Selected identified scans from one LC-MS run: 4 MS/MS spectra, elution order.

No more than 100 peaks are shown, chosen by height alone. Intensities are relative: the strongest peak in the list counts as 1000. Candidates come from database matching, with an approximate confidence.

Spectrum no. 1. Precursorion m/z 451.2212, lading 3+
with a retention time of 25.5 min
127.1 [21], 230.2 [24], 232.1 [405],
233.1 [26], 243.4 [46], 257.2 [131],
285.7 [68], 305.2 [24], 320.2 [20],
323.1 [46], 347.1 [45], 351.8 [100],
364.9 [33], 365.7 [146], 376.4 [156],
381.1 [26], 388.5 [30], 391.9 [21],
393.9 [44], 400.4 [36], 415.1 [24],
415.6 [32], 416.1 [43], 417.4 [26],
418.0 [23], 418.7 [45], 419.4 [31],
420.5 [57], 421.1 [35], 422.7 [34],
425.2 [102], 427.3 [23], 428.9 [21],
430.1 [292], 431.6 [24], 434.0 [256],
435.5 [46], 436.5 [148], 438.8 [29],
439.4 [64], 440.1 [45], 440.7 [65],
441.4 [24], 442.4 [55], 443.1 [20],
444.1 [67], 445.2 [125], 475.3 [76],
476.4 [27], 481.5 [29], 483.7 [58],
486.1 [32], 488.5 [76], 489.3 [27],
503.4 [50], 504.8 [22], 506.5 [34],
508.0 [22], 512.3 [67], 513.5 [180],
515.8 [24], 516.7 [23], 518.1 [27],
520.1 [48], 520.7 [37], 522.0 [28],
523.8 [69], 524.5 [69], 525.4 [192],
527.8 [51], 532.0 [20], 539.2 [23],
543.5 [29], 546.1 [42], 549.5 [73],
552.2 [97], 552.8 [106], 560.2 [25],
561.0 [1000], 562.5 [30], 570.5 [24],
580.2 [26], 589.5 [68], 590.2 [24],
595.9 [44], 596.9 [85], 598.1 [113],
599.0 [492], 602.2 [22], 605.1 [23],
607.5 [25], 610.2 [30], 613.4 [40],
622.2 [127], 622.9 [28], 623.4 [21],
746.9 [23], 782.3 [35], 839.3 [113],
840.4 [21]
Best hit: [TMTpro]-AHGC[Carbamidomethyl]FQDGR - 99%
Elemental formula: C50[13C]7H87N17[15N]2O17S | Intensity explained: 36% | Source protein: Probable E3 ubiquitin-protein ligase IRF2BPL (Irf2bpl, Q8K3X4) | Location: 60-68
Matched peaks: 232.1 is y2; 347.1 is y3; 475.3 is y4; 622.2 is y5; 782.3 is y6; 839.3 is y7; 376.4 is b1; 513.5 is b2; 257.2 is b2²⁺; 570.5 is b3; 365.7 is b4²⁺; 561.0 is b7²⁺; 445.2 is precursor-H2O³⁺; 476.4 is y4 iso1; 840.4 is y7 iso1

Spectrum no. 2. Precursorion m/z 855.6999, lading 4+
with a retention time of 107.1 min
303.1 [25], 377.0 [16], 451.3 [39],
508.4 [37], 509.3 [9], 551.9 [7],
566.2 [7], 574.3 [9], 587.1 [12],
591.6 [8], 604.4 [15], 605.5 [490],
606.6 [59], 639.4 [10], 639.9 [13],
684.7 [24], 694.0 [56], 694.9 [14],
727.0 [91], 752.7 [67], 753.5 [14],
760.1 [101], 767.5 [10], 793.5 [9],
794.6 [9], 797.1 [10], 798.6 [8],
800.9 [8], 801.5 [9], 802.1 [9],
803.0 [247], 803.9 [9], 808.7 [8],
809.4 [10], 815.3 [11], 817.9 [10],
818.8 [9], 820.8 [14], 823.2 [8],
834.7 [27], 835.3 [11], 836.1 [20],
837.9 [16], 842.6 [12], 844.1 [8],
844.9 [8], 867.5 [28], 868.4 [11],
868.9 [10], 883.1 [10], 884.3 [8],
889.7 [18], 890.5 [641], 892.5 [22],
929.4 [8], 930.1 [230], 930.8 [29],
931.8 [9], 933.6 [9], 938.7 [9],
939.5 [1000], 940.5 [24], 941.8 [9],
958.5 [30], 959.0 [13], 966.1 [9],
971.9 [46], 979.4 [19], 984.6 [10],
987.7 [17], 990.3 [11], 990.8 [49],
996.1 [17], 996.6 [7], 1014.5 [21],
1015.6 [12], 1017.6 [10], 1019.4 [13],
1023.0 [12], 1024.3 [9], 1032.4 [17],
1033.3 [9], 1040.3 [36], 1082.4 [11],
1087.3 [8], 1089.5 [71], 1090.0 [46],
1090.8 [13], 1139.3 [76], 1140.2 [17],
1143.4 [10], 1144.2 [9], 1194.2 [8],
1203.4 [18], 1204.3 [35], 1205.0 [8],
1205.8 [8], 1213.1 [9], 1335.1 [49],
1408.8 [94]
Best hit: [TMTpro]-VEHINLHPELDGQEYVVEFDFPGK[TMTpro] - 90%
Elemental formula: C145[13C]14H237N33[15N]4O46 | Intensity explained: 65% | Source protein: DNA topoisomerase 1 (Top1, Q04750) | Location: 511-534
Matched peaks: 451.3 is y1; 508.4 is y2; 605.5 is y3; 867.5 is y5; 1014.5 is y6; 1040.3 is b15²⁺; 1089.5 is b16²⁺; 727.0 is b16³⁺; 1139.3 is b17²⁺; 760.1 is b17³⁺; 803.0 is b18³⁺; 890.5 is b20³⁺; 939.5 is b21³⁺; 509.3 is y2 iso1; 606.6 is y3 iso1; 868.4 is y5 iso1; 1015.6 is y6 iso1

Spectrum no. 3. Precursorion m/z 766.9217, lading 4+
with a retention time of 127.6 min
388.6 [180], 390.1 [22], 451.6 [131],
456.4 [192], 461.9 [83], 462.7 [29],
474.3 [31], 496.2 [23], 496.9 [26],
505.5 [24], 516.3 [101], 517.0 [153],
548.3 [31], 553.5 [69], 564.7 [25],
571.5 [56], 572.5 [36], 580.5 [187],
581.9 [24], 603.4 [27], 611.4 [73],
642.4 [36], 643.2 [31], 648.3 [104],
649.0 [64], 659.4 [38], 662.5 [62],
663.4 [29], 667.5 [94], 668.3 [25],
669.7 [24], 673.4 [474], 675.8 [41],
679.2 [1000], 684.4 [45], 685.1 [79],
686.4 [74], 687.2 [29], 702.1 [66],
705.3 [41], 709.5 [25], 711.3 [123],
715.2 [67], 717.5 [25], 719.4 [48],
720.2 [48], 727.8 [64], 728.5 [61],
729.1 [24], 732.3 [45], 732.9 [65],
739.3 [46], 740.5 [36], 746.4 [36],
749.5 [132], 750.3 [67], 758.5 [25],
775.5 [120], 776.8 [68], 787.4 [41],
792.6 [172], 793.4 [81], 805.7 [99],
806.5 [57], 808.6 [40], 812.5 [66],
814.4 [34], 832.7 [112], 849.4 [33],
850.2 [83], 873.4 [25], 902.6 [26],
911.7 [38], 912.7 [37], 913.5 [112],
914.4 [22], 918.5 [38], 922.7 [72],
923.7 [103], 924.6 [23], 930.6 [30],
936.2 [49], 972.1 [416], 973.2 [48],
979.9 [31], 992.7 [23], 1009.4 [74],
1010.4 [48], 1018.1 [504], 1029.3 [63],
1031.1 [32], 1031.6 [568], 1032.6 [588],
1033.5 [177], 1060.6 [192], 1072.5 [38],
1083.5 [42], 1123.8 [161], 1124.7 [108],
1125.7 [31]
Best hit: [TMTpro]-DLELFSNPFSFK[TMTpro]PEYAPISVR - 99%
Elemental formula: C132[13C]14H220N28[15N]4O39 | Intensity explained: 22% | Source protein: EPM2A-interacting protein 1 (Epm2aip1, Q8VEH5) | Location: 485-505
Matched peaks: 571.5 is y5; 805.7 is y7; 1031.6 is y9; 648.3 is y14³⁺; 662.5 is b3; 775.5 is b4; 388.6 is b4²⁺; 922.7 is b5; 1123.8 is b7; 456.4 is y4-H2O; 792.6 is b11-H2O²⁺; 516.3 is y9²⁺ or b2-NH3; 663.4 is b3 iso1; 806.5 is y7 iso1; 1124.7 is b7 iso1

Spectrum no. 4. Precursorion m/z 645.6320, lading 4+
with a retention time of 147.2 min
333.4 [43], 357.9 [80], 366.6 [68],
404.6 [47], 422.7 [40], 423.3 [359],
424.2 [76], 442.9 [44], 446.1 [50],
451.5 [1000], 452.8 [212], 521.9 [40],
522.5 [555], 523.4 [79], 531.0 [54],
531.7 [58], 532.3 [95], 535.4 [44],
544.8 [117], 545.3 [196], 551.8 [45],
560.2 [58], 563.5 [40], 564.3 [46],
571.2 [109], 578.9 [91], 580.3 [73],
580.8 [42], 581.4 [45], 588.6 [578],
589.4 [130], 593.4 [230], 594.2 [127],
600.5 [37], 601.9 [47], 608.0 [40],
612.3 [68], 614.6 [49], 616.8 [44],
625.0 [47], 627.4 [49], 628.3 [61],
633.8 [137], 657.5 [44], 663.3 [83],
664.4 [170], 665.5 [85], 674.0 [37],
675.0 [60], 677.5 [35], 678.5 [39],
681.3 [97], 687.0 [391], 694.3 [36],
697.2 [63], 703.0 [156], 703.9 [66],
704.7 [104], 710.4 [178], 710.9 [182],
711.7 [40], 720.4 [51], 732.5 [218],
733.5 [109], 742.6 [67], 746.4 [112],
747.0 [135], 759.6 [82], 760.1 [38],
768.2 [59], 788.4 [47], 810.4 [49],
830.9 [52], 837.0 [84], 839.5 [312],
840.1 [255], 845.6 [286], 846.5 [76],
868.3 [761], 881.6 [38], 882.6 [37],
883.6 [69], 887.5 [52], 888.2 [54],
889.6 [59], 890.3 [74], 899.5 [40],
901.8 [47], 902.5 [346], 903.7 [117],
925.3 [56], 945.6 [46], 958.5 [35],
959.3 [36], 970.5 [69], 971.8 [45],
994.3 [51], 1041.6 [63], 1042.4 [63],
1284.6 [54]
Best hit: [TMTpro]-QVSLLGWSDGGITALIAAAK[TMTpro] - 99%
Elemental formula: C105[13C]14H197N25[15N]4O33 | Intensity explained: 51% | Source protein: Serine hydrolase BPHL (Bphl, Q8R164) | Location: 132-151
Matched peaks: 451.5 is y1; 522.5 is y2; 593.4 is y3; 664.4 is y4; 746.4 is y13²⁺; 839.5 is y14²⁺; 868.3 is y15²⁺; 532.3 is b2; 732.5 is b4; 845.6 is b5; 423.3 is b5²⁺; 902.5 is b6; 544.8 is b7²⁺; 958.5 is b16²⁺; 588.6 is y9²⁺ or b8²⁺; 703.0 is b11²⁺ or y12²⁺; 759.6 is b12²⁺ or y5-H2O; 523.4 is y2 iso1; 665.5 is y4 iso1; 733.5 is b4 iso1; 846.5 is b5 iso1; 903.7 is b6 iso1

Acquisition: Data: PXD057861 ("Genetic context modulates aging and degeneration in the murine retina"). Sample organism: Mus musculus. Sample conditions: material: retina; mixed conditions: nine mouse strains at 4, 12 and 18 months, both sexes, plus pooled carrier channel. Proteins were subjected to digestion with trypsin. These are CID spectra acquired on Orbitrap Eclipse. The fragment scans are low resolution (about ±0.5 m/z).